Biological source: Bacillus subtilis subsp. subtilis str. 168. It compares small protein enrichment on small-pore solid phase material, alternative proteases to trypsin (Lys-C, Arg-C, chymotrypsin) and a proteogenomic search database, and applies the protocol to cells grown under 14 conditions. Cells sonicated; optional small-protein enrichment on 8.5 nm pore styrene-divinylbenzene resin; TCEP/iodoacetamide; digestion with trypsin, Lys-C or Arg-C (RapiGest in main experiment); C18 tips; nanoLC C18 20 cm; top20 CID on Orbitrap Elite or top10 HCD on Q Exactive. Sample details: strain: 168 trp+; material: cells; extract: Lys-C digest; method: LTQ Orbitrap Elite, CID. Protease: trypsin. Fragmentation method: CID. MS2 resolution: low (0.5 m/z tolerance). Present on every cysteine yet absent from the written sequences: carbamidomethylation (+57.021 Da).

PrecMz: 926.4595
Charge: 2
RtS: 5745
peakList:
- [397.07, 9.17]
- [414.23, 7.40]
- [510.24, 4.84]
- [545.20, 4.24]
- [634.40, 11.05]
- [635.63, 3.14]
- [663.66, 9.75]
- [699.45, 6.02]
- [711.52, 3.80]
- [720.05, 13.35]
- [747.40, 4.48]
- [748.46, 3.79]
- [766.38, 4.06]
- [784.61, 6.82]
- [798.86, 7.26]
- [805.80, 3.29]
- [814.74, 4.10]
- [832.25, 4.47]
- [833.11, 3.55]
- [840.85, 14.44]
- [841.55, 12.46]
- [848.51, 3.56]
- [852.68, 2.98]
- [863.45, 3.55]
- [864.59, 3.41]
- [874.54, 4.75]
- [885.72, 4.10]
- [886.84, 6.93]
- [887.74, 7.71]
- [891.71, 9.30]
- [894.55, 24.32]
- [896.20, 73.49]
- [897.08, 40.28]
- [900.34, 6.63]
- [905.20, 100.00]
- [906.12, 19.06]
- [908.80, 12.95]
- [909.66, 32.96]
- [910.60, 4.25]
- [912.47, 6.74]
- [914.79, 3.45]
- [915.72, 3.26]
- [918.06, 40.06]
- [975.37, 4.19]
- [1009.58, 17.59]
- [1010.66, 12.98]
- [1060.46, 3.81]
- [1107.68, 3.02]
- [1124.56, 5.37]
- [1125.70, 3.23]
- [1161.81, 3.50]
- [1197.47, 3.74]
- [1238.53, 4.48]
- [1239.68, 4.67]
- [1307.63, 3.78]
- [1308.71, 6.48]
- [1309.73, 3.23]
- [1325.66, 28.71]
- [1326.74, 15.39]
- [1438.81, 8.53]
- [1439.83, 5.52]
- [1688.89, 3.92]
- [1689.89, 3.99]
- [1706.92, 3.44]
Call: (carb)-QLEISNDDFIRTTEK
Conf.: favoured
Neutral mass: 1850.904 Da
Peak annotations:
634.40: y5
747.40: y6 +I
894.55: y7 +F
1009.58: y8 +D
1124.56: y9 +D
1325.66: y11 +SN
663.66: y11++
1438.81: y12 +I
720.05: y12++
784.61: y13++ +E
840.85: y14++ +L
414.23: b3 +(carb)-QLE
1307.63: y11-H2O
1308.71: y11-NH3
397.07: b3-NH3
510.24: b4-NH3
1688.89: b14-NH3
1010.66: y8 iso1
1125.70: y9 iso1
1309.73: y11-NH3 iso1
1326.74: y11 iso1
1439.83: y12 iso1
1689.89: b14-NH3 iso1